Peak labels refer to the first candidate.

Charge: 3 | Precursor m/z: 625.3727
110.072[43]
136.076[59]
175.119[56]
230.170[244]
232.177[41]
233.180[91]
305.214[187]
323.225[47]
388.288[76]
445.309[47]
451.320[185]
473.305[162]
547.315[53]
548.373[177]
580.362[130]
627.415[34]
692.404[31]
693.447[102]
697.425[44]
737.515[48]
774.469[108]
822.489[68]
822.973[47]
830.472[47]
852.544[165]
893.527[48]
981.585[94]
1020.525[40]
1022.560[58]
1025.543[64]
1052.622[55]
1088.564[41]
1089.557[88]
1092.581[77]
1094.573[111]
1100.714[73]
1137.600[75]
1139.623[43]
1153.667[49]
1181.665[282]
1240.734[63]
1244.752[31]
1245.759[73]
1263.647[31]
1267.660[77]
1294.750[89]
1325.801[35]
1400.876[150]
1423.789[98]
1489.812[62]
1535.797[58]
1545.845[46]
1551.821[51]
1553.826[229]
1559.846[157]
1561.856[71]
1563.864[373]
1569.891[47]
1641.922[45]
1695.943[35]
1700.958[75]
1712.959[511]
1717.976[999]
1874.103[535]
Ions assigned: {"y1 +K(+304.21)": 451.320, "y2 +E": 580.362, "y3 +I": 693.447, "y4 +E": 822.489, "y5 +A": 893.527, "y6 +E": 1022.560, "y7 +D": 1137.600, "b1 +(+304.21)-K(+304.21)": 737.515, "b2 +D": 852.544, "b3 +E": 981.585, "b4 +A": 1052.622, "b5 +E": 1181.665, "b6 +I": 1294.750, "b7 +E": 1423.789, "a5": 1153.667, "precursor": 1874.103, "tag ion": 305.214}
Leading candidate: (+304.21)-K(+304.21)DEAEIEK(+304.21)
Est. probability: 0.99
Mods: a TMTpro tag on the N-terminus, a TMTpro tag on K1 and a TMTpro tag on K8
Elemental formula: C64[13C]21H143N13[15N]6O26
Theoretical neutral mass: 1873.0978 Da
Error: -0.8 ppm
Matched intensity: 30%
Backbone bonds with an ion: 7 of 7
Taxon: Python bivittatus
Neutral mass: 1873.096 Da

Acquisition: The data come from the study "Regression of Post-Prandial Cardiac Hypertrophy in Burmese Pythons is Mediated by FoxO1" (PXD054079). Material from Python bivittatus was analysed. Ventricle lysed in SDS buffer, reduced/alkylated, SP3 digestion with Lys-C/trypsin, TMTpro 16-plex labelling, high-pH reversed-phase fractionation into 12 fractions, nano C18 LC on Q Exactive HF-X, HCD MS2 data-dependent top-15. Conditions of this sample: material: heart ventricle tissue; mixed: pooled feeding timepoints (TMT multiplex). Proteins were digested with trypsin. Instrument: Q Exactive HF-X. Fragments with a clear isotope pattern were recalculated as singly charged ions.